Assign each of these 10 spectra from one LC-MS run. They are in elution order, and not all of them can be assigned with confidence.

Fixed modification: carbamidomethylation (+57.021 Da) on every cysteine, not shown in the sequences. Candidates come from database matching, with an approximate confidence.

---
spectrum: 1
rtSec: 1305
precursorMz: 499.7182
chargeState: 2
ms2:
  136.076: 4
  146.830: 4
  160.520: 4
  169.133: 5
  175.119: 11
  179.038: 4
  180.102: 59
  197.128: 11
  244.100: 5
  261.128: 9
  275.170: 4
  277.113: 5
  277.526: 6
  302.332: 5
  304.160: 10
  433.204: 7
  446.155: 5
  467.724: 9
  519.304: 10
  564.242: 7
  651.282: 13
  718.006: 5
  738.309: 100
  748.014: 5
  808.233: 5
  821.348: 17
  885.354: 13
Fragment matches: {"y_1 +R": 175.119, "y_2 +E": 304.160, "y_3 +E": 433.204, "y_4 +M": 564.242, "y_5 +S": 651.282, "y_6 +S": 738.309, "y_7 +M(ox)": 885.354, "b_2 +LM(ox)": 261.128, "y_7-CH4SO": 821.348, "b_2-CH4SO": 197.128}
Peptide: LM(ox)SSMEER - 99%
Modified residues: oxidation on M2
Elemental formula: C38H67N11O16S2
Calculated monoisotopic mass: 997.4209 Da
Error: +1.0 ppm

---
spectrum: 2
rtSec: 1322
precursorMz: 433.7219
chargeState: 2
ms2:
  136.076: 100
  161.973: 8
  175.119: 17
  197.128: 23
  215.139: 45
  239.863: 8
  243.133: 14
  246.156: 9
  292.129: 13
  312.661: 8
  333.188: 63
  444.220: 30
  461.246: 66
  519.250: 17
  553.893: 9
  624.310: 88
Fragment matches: {"y_1 +R": 175.119, "y_2 +A": 246.156, "y_3 +S": 333.188, "y_4 +Q": 461.246, "y_5 +Y": 624.310, "y_5 2+": 312.661, "b_2 +EL": 243.133, "y_4-NH3": 444.220, "a_2": 215.139, "internal YQ": 292.129, "immonium Y": 136.076}
Peptide: ELYQSAR - 99%
Modified residues: none
Elemental formula: C37H59N11O13
Calculated monoisotopic mass: 865.4294 Da
Error: -0.2 ppm

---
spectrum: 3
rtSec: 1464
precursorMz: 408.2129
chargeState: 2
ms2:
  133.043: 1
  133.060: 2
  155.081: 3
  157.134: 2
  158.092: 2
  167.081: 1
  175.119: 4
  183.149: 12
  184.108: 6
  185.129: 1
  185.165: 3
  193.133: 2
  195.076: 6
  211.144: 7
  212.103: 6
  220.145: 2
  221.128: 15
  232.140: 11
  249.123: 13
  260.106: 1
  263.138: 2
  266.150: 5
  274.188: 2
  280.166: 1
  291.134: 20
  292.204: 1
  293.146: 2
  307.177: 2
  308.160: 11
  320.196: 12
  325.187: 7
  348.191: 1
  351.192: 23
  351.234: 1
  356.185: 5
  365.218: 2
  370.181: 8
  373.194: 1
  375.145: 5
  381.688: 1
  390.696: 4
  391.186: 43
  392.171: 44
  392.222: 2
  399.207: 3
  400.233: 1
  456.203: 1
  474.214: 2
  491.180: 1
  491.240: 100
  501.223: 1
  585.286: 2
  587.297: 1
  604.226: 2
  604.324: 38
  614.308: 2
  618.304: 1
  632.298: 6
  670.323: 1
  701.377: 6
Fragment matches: {"y_1 +R": 175.119, "y_2 +G": 232.140, "y_3 +C": 392.171, "y_4 +V": 491.240, "y_5 +L": 604.324, "y_6 +P": 701.377, "y_6 2+": 351.192, "b_2 +NP": 212.103, "b_3 +L": 325.187, "y_1-NH3": 158.092, "y_3-NH3": 375.145, "y_4-NH3": 474.214, "y_5-NH3": 587.297, "b_2-NH3": 195.076, "b_3-H2O": 307.177, "b_3-NH3": 308.160, "a_2": 184.108, "parent-H2O 2+": 399.207, "internal PL-CO": 183.149, "internal PL": 211.144, "internal VC": 260.106, "immonium C(cam)": 133.043}
Peptide: NPLVCGR - 99%
Modified residues: only the fixed ones
Elemental formula: C33H58N12O10S
Calculated monoisotopic mass: 814.4120 Da
Error: -0.9 ppm

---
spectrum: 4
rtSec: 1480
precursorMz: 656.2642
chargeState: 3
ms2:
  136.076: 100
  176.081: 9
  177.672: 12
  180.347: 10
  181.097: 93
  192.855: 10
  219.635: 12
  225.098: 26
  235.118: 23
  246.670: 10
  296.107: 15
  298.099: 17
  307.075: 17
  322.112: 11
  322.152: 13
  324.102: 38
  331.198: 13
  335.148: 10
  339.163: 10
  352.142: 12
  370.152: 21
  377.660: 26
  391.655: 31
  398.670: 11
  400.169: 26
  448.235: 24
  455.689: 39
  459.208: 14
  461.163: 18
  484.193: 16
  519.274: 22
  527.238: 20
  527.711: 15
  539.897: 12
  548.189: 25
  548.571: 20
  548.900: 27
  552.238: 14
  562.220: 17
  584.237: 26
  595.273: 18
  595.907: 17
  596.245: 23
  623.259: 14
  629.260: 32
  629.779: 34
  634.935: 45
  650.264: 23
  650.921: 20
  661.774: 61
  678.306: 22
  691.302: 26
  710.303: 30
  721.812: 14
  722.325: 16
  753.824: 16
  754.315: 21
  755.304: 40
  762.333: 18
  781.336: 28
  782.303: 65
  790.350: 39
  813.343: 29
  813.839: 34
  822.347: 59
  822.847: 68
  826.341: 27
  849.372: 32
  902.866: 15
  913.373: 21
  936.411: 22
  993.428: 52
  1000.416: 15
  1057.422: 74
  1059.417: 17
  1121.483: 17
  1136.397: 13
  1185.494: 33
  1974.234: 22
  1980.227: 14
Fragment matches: {"y_2 +CR": 335.148, "y_3 +L": 448.235, "y_4 +M(ox)": 595.273, "y_5 +C": 755.304, "y_6 +A": 826.341, "y_7 +S": 913.373, "y_8 +S": 1000.416, "y_9 +G": 1057.422, "y_10 +Q": 1185.494, "y_11 2+ +H": 661.774, "y_12 2+ +P": 710.303, "y_13 2+ +S": 753.824, "y_14 2+ +H": 822.347, "y_14 3+": 548.571, "b_2 +YC": 324.102, "b_3 +H": 461.163, "b_4 +S": 548.189, "b_6 +PH": 782.303, "b_6 2+": 391.655, "b_7 2+ +Q": 455.689, "b_8 2+ +G": 484.193, "b_9 2+ +S": 527.711, "y_5-CH4SO": 691.302, "y_7-CH4SO": 849.372, "y_8-CH4SO": 936.411, "y_9-CH4SO": 993.428, "y_10-CH4SO": 1121.483, "y_10-H2O 2+": 584.237, "y_11-CH4SO 2+": 629.779, "y_12-CH4SO 2+": 678.306, "y_14-CH4SO 2+": 790.350, "y_14-H2O 2+": 813.343, "y_14-NH3 2+": 813.839, "b_10-H2O 2+": 562.220, "a_2": 296.107, "a_6": 754.315, "parent-CH4SO 3+": 634.935, "parent-H2O 3+": 650.264, "internal HS": 225.098, "internal PH": 235.118, "internal CH": 298.099, "internal HSP": 322.152, "internal HSPH": 459.208, "immonium Y": 136.076, "y_14 2+ iso1": 822.847}
Peptide: YCHSPHQGSSACM(ox)LCR - 99%
Modified residues: oxidation on M13
Elemental formula: C77H119N27O26S4
Calculated monoisotopic mass: 1965.7702 Da
Error: +0.3 ppm

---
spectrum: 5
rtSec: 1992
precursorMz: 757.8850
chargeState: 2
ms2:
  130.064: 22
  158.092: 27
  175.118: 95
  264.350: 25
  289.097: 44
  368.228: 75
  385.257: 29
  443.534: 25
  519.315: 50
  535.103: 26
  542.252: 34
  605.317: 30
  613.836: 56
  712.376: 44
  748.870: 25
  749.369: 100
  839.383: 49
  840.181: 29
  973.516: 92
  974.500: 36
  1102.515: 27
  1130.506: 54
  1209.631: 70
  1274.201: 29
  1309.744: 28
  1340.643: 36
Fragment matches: {"y_1 +R": 175.118, "y_3 +PL": 385.257, "y_8": 973.516, "y_10 2+ +PR": 613.836, "b_2 +CQ": 289.097, "b_4 +PR": 542.252, "b_7 +PAE": 839.383, "b_9 +QY": 1130.506, "b_11 +PL": 1340.643, "y_1-NH3": 158.092, "y_3-NH3": 368.228, "y_10-NH3": 1209.631, "y_10-NH3 2+": 605.317, "a_9": 1102.515, "parent-H2O 2+": 748.870, "parent-NH3 2+": 749.369}
Peptide: CQPRPAEQYPLR - 90%
Modified residues: only the fixed ones
Elemental formula: C65H103N21O19S
Calculated monoisotopic mass: 1513.7460 Da
Error: +6.2 ppm

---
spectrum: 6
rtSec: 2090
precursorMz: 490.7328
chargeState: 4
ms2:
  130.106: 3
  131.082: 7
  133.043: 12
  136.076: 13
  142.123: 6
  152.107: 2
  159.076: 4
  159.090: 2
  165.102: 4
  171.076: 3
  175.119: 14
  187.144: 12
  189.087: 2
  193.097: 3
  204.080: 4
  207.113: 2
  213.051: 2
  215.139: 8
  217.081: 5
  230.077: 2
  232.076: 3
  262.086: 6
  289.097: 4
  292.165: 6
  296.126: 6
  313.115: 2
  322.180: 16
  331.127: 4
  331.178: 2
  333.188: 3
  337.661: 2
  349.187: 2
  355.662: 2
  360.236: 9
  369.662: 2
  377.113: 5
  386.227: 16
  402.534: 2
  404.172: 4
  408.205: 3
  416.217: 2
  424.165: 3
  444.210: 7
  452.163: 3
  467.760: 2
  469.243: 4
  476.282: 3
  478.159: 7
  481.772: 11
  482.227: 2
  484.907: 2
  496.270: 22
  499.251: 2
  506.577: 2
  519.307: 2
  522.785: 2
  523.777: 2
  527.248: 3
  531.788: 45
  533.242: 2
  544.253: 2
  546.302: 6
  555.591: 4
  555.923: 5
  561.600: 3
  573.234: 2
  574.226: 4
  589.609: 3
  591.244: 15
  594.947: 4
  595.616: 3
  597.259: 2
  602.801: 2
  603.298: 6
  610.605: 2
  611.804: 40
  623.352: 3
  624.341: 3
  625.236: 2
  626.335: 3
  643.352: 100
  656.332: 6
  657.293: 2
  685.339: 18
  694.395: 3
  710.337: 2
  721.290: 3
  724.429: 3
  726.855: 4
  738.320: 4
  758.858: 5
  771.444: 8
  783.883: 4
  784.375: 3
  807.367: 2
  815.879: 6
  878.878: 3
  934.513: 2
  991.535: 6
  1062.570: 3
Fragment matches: {"y_1 +R": 175.119, "y_3 +GK": 360.236, "y_5 +GE": 546.302, "y_6 +P": 643.352, "y_6 2+": 322.180, "y_7 +K": 771.444, "y_7 2+": 386.227, "y_8 +Y": 934.513, "y_8 2+": 467.760, "y_9 +G": 991.535, "y_9 2+": 496.270, "y_10 +A": 1062.570, "y_10 2+": 531.788, "y_11 2+ +C": 611.804, "y_11 3+": 408.205, "y_12 2+ +F": 685.339, "y_13 2+ +M(ox)": 758.858, "y_14 2+ +N": 815.879, "y_14 3+": 544.253, "b_2 +IT": 215.139, "b_4 +DN": 444.210, "b_5 +M(ox)": 591.244, "b_6 +F": 738.320, "y_10-H2O 2+": 522.785, "y_11-H2O 2+": 602.801, "y_13-CH4SO 2+": 726.855, "y_14-CH4SO 2+": 783.883, "y_14-NH3 2+": 807.367, "b_5-CH4SO": 527.248, "b_5-H2O": 573.234, "b_6-NH3": 721.290, "a_2": 187.144, "a_4": 416.217, "internal TD-CO": 189.087, "internal CA-CO": 204.080, "internal TD": 217.081, "internal DN": 230.077, "internal CA": 232.076, "internal NM(ox)": 262.086, "internal CAG": 289.097, "internal YK": 292.165, "internal TDN-H2O": 313.115, "internal TDN": 331.127, "internal GYK": 349.187, "internal DNM(ox)": 377.113, "internal CAGY": 452.163, "internal PGEGK": 469.243, "internal TDNM(ox)": 478.159, "immonium C(cam)": 133.043, "immonium Y": 136.076}
Peptide: ITDNM(ox)FCAGYKPGEGKR - 99%
Modified residues: oxidation on M5
Elemental formula: C83H130N24O27S2
Calculated monoisotopic mass: 1958.8979 Da
Error: +2.2 ppm

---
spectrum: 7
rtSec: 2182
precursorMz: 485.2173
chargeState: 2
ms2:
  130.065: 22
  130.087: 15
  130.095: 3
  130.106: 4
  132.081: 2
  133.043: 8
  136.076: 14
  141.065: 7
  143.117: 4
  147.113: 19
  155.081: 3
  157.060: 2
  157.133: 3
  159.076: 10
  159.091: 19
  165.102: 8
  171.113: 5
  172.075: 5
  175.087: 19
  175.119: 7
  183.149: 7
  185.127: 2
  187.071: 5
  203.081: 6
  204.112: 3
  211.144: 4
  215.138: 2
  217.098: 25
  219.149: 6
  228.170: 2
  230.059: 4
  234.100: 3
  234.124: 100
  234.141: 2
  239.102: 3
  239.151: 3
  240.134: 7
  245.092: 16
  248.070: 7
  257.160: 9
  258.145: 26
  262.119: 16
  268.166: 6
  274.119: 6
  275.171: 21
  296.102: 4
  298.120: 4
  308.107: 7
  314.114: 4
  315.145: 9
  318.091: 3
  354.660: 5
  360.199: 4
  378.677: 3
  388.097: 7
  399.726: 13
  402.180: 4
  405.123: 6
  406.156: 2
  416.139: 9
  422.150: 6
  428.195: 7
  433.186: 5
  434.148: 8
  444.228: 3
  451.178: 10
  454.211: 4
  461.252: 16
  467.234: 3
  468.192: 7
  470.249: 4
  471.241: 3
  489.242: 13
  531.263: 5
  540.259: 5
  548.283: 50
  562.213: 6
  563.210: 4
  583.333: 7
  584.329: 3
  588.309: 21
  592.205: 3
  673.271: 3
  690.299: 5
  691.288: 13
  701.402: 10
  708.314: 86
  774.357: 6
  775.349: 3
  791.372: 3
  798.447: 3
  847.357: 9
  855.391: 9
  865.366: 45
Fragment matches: {"y_1 +K": 147.113, "y_2 +Q": 275.171, "y_3 +W": 461.252, "y_4 +S": 548.283, "y_5 +C": 708.314, "y_5 2+": 354.660, "y_6 2+ +F": 428.195, "b_2 +NF": 262.119, "b_3 +C": 422.150, "y_1-NH3": 130.087, "y_2-H2O": 257.160, "y_2-NH3": 258.145, "y_3-NH3": 444.228, "y_5-H2O": 690.299, "y_5-NH3": 691.288, "b_2-NH3": 245.092, "b_3-NH3": 405.123, "a_2": 234.124, "internal CS-H2O": 230.059, "internal CS": 248.070, "internal SW": 274.119, "internal FC": 308.107, "internal WQ": 315.145, "internal SWQ": 402.180, "internal CSW-H2O": 416.139, "internal CSW": 434.148, "immonium C(cam)": 133.043, "immonium W": 159.091}
Peptide: NFCSWQK - 99%
Modified residues: only the fixed ones
Elemental formula: C43H60N12O12S
Calculated monoisotopic mass: 968.4174 Da
Error: +2.7 ppm

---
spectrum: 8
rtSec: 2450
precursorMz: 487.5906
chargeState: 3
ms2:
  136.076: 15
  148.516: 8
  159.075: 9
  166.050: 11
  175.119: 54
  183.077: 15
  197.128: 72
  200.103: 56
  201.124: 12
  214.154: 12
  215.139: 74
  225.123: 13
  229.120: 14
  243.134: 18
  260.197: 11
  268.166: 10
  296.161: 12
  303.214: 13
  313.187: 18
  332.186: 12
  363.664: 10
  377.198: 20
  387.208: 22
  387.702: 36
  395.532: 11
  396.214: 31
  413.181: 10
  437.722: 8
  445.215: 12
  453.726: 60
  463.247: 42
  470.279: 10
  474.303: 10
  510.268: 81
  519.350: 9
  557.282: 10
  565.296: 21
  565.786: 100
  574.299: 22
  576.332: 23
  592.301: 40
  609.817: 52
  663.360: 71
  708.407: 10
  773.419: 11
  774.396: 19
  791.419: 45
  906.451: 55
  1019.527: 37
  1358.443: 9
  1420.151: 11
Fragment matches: {"y_1 +R": 175.119, "y_2 +K": 303.214, "y_3 +C": 463.247, "y_4 +I": 576.332, "y_5 +S": 663.360, "y_5 2+": 332.186, "y_6 +Q": 791.419, "y_6 2+": 396.214, "y_7 +D": 906.451, "y_7 2+": 453.726, "y_8 +L": 1019.527, "y_8 2+": 510.268, "y_9 2+ +Q": 574.299, "y_10 2+ +A": 609.817, "b_2 +EL": 243.134, "y_6-H2O": 773.419, "y_6-NH3": 774.396, "y_6-H2O 2+": 387.208, "y_6-NH3 2+": 387.702, "y_7-NH3 2+": 445.215, "y_9-H2O 2+": 565.296, "y_9-NH3 2+": 565.786, "b_2-H2O": 225.123, "b_3-H2O": 296.161, "a_2": 215.139, "internal AQ": 200.103, "internal SI": 201.124, "internal LD": 229.120, "internal LAQ": 313.187}
Peptide: ELAQLDQSICKR - 99%
Modified residues: only the fixed ones
Elemental formula: C60H105N19O21S
Calculated monoisotopic mass: 1459.7453 Da
Error: +3.2 ppm

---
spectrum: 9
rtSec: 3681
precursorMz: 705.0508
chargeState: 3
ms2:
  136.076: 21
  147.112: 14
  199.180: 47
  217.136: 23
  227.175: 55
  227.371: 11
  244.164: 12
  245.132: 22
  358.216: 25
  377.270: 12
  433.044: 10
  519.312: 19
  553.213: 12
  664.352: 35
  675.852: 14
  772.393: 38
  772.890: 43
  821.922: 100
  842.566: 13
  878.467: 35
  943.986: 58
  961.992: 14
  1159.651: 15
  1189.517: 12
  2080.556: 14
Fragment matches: {"y_1 +K": 147.112, "y_13 2+": 664.352, "y_15 2+ +TD": 772.393, "y_16 2+ +V": 821.922, "y_17 2+ +I": 878.467, "y_18 2+ +M": 943.986, "b_2 +II": 227.175, "b_3 +M": 358.216, "a_2": 199.180, "internal IM-CO": 217.136, "internal IM": 245.132, "y_15 2+ iso1": 772.890}
Peptide: IIMIVTDGRPQDSVAEVAAK - 90%
Modified residues: none
Elemental formula: C91H157N25O30S
Calculated monoisotopic mass: 2112.1249 Da
Error: +2.7 ppm

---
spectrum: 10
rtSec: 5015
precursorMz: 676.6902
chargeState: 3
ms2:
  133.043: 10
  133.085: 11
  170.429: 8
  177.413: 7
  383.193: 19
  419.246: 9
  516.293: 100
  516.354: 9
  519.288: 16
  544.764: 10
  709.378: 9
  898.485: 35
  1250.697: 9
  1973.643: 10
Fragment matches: {"y_3 +PFR": 419.246, "y_4 +P": 516.293, "y_8": 898.485, "internal PGLD": 383.193, "immonium C(cam)": 133.043}
Peptide: VTSVIVELECPGLDPPFR - 60%

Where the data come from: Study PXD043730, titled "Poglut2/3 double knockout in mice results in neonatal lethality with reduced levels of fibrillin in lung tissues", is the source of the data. The specimen is from Mus musculus. The digesting enzyme was trypsin. Acquisition: HCD on Q Exactive.